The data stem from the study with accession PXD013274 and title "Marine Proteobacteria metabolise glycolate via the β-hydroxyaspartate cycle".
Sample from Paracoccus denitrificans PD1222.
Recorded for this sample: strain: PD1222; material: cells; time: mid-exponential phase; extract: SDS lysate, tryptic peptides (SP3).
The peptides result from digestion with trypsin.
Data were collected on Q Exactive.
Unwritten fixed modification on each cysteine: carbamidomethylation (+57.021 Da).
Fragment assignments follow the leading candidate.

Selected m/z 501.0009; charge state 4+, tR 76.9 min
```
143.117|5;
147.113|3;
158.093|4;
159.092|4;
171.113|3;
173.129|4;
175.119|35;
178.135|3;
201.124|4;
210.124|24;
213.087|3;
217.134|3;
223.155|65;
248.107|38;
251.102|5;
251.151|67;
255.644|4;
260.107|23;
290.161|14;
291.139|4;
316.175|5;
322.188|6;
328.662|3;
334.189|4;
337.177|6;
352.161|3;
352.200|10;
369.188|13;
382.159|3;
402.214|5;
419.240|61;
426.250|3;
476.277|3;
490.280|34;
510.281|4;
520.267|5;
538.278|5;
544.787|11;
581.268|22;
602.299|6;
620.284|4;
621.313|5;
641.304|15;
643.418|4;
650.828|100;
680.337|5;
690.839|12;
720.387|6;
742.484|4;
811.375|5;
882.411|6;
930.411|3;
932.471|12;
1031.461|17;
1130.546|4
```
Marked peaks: {"158.093": "y1-NH3", "159.092": "imm. W", "175.119": "y1", "210.124": "y3(2+)", "213.087": "internal-PD", "223.155": "a2", "251.151": "b2", "322.188": "y2", "334.189": "b3-H2O", "352.200": "b3", "369.188": "internal-PDR", "402.214": "y3-NH3", "419.240": "y3", "490.280": "y4", "510.281": "a4", "520.267": "b4-H2O", "538.278": "b4", "544.787": "y9(2+)", "581.268": "internal-PDRPD", "602.299": "y10(2+)", "621.313": "y5", "641.304": "b10(2+)", "650.828": "y11(2+)", "680.337": "internal-PDRPDV", "690.839": "b11(2+)", "720.387": "y6", "932.471": "y8"}
First choice: HITWYPDRPDVMAPFR, probability 0.99
Elemental formula: C93H133N25O23S; Matched intensity: 74%; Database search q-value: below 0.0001; Order not shown by the fragments: H1-I2, P9-D10